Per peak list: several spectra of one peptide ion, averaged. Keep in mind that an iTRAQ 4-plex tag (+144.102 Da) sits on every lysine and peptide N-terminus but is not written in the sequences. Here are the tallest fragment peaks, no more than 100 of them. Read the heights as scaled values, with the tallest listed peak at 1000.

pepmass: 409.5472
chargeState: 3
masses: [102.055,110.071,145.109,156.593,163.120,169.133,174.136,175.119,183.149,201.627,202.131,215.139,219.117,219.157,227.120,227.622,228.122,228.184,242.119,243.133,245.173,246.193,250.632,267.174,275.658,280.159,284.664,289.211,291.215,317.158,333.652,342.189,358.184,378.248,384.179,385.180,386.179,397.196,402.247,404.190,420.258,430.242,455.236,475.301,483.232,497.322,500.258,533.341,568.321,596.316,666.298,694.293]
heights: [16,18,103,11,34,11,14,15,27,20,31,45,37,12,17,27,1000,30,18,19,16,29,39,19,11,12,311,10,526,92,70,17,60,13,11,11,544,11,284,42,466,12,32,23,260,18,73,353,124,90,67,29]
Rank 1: GDS[+79.9663]PIIEK, confident
Modified residues: phosphorylation on S3 | Chemical formula: C45[13C]6H88N11[15N]2O19P | Explained intensity: 58% | Protein match: PHD finger protein 11 (Phf11, A6H5X4) | Residues: 15-22 | Residues the ladder does not order: S3-I5
Annotated peaks: 291.22 is y1, 420.26 is y2, 533.34 is y3, 267.17 is y3^2, 202.13 is b1, 317.16 is b2, 694.29 is b5, 402.25 is y2-18, 201.63 is y2-18^2, 386.18 is b3-98, 483.23 is b4-98, 596.32 is b5-98, 174.14 is a1, 666.30 is a5, 215.14 is IE-28 internal, 243.13 is IE internal, 102.06 is immonium E, 145.11 is intact tag

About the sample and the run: The material is from Mus musculus. Fragmentation technique: HCD.